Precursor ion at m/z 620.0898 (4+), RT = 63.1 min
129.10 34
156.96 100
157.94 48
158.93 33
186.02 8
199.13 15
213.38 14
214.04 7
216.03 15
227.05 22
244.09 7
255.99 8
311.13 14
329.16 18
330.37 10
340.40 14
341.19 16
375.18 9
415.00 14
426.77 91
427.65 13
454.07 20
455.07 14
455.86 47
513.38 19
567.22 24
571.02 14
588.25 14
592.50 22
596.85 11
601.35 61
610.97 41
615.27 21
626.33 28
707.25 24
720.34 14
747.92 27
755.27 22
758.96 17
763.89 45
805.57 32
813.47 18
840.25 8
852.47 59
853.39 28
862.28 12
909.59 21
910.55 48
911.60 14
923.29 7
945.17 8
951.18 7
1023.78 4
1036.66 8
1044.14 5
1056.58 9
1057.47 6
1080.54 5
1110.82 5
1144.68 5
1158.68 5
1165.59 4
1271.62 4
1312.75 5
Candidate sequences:
1. AAAEKFKVPSEPSALVPELSPGPR (prob. 90%)
Modifications: none
Precursor mass error: -1.0 ppm
Matched intensity: 33%
Cleavages seen: 9 of 23
Protein: NAC-alpha domain-containing protein 1 (Nacad, Q5SWP3)
Taxon: Mus musculus
Neutral mass: 2476.330 Da
Order taken from the database: E4-E11, P12-A14, S20-P21, G22-R24
Peak identities: 329.16 -> y(3); 513.38 -> y(5); 626.33 -> y(6); 852.47 -> y(8); 426.77 -> y(8)²⁺; 214.04 -> b(3); 1158.68 -> b(11); 707.25 -> b(14)²⁺; 763.89 -> b(15)²⁺; 813.47 -> b(16)²⁺; 862.28 -> b(17)²⁺; 311.13 -> y(3)-H2O; 601.35 -> b(6)-NH3; 186.02 -> a(3); 853.39 -> y(8) isotope

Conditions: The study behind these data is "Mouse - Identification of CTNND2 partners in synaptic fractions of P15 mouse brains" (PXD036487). Species of origin: Mus musculus. Brain subcellular fractionation gave CHAPS-solubilised synaptic membranes; co-IP used anti-CTNND2 or IgG cross-linked to protein G magnetic beads; on-bead trypsin/LysC digestion; C18 StageTip desalting; LC-MS/MS on an Orbitrap Fusion. Conditions of this sample: strain: Swiss; material: brain synaptic membrane fraction; time: postnatal day 15. Proteolysis was carried out with trypsin. Measured on Orbitrap Fusion (HCD). Fragments were measured at unit resolution, so match them within 0.5 m/z.